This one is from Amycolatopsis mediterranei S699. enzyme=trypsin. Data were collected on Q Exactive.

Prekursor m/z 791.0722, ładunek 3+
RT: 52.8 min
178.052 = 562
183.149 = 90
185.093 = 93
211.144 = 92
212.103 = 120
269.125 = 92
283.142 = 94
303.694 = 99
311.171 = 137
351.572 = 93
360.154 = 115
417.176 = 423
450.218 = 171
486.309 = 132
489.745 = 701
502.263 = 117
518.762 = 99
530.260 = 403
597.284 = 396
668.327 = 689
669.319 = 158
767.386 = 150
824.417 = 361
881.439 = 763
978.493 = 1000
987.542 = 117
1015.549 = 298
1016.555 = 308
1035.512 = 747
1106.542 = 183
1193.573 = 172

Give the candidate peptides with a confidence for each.
  DPFGIKPLFYSAGPGGVAFSSEK (0.99)

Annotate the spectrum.
450.218 → y4
597.284 → y5
668.327 → y6
767.386 → y7
824.417 → y8
881.439 → y9
978.493 → y10
489.745 → y10++
1035.512 → y11
1106.542 → y12
1193.573 → y13
360.154 → b3
417.176 → b4
530.260 → b5
1015.549 → b9
185.093 → a2
502.263 → a5
183.149 → int PL-CO
211.144 → int PL
212.103 → int GPG
269.125 → int GPGG
311.171 → int PGGV
486.309 → int KPLF
1016.555 → b9 M+1

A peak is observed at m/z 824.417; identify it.
Peak m/z 824.417 -> y8: the last 8 residues (GVAFSSEK), charge 1+.

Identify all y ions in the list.
y4, y5, y6, y7, y8, y9, y10, y11, y12 and y13.

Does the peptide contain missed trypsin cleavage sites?
None present.

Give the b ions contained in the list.
b3, b4, b5 and b9.